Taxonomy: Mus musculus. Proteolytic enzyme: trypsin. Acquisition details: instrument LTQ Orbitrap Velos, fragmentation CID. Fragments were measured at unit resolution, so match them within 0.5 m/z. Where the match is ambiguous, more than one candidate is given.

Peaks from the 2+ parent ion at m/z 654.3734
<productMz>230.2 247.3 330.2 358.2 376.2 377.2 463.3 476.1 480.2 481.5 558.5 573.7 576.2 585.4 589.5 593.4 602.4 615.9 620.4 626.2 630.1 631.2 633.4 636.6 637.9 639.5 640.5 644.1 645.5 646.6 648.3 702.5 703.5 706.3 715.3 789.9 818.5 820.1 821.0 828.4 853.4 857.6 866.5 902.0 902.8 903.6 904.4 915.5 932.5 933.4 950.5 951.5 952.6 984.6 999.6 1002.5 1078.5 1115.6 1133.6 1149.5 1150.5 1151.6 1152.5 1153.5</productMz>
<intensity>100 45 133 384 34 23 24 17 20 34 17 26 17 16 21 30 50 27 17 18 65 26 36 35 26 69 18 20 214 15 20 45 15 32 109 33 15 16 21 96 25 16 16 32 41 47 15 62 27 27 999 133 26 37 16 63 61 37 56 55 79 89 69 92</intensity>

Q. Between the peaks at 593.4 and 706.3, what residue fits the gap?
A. Gap: 112.9 | Match: leucine or isoleucine (L/I) | Residue mass: 113.1

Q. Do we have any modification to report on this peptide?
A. Yes, it has a TMT 6/10/11-plex tag on the N-terminus.

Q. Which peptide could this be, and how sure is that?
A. {"(tmt)-QPFILSSMR": "very high, 99%"}

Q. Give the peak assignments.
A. 330.2 a(1), 358.2 b(1), 480.2 y(4), 593.4 y(5), 602.4 b(3), 645.5 p-18^2, 706.3 y(6), 715.3 b(4), 828.4 b(5), 853.4 y(7), 915.5 b(6), 932.5 y(8)-18, 933.4 y(8)-17, 950.5 y(8), 951.5 y(8)+i, 984.6 b(7)-18, 1002.5 b(7), 1115.6 b(8)-18, 1133.6 b(8)

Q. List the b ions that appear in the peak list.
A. b1, b3, b4, b5, b6, b7 and b8.

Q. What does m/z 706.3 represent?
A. The peak at m/z 706.3 is y(6): the last 6 residues (ILSSMR), charge 1+.